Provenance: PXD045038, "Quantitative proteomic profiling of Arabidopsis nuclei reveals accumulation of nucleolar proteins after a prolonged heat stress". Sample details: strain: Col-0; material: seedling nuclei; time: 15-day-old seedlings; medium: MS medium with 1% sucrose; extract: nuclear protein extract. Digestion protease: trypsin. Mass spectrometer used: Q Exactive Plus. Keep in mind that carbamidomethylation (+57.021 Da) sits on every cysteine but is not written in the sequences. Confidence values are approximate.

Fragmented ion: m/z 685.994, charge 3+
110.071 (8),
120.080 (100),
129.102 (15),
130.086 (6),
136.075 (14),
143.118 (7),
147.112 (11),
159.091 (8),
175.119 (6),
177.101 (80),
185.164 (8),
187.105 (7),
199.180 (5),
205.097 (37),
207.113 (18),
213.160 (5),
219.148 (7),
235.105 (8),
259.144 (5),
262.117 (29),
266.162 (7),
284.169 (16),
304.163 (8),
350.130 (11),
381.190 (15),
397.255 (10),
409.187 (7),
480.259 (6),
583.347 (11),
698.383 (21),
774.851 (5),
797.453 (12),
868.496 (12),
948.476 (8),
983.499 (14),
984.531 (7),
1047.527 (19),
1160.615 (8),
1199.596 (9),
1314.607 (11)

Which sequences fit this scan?
GFGFVSFDSEDAVDSVLHK [secure]

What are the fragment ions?
120.080 → Imm-F
177.101 → a2
205.097 → b2
262.117 → b3
698.383 → y6
207.113 → int(SF-CO)
284.169 → y2
129.102 → y1-H2O
381.190 → a4
983.499 → y9
797.453 → y7
868.496 → y8
147.112 → y1
1314.607 → y12
583.347 → y5
350.130 → int(SFD)
397.255 → y3
1199.596 → y11
185.164 → int(VL-CO)
110.071 → Imm-H
235.105 → int(SF)
304.163 → int(GFV)
187.105 → int(VS)
409.187 → b4
266.162 → y2-H2O
130.086 → y1-NH3
213.160 → int(VL)
774.851 → y14²⁺

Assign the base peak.
m/z 120.080 is assigned as Imm-F, that is, the immonium ion of phenylalanine.

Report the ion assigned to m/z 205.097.
Peak at m/z 205.097, assigned b2: the first 2 residues (GF), charge 1+.

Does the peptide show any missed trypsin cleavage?
Count: 0.

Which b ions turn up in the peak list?
b2, b3 and b4.